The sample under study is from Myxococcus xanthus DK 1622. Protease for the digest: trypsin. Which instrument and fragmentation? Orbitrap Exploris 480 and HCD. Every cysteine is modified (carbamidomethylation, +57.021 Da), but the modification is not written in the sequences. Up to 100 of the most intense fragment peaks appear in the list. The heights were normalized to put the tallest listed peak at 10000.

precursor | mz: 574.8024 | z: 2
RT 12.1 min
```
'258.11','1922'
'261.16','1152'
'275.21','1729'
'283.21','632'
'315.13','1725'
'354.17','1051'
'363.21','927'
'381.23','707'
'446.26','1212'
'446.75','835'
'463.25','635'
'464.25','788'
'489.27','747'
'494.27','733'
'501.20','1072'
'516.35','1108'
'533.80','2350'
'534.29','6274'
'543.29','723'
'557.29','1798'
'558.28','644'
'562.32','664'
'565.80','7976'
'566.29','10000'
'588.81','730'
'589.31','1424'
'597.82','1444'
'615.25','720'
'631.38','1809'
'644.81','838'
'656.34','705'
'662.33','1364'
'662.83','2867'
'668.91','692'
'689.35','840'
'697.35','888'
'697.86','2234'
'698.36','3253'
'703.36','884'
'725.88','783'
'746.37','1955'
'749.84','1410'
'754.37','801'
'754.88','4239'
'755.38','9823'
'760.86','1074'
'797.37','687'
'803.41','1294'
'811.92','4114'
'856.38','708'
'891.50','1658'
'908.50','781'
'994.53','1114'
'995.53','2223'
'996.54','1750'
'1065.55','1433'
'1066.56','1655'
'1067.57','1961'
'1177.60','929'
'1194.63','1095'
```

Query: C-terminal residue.
Lysine [K].

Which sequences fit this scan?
{"QELM[Oxidation]DQLKK": "confident, 99%"}

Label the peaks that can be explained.
275.21	y2 +KK
516.35	y4 +QL
631.38	y5 +D
891.50	y7 +LM[Oxidation]
446.26	y7++
258.11	b2 +QE
354.17	b3-NH3
501.20	b4-NH3
615.25	b5-H2O
565.80	parent-H2O++
566.29	parent-NH3++

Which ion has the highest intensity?
m/z 566.29 is identified as parent-NH3++, representing the whole peptide after loss of ammonia.

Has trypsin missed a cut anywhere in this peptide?
1, located after K8.

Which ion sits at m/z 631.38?
m/z 631.38, ion y5, the last 5 residues (DQLKK), charge 1+.

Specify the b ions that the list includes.
b2.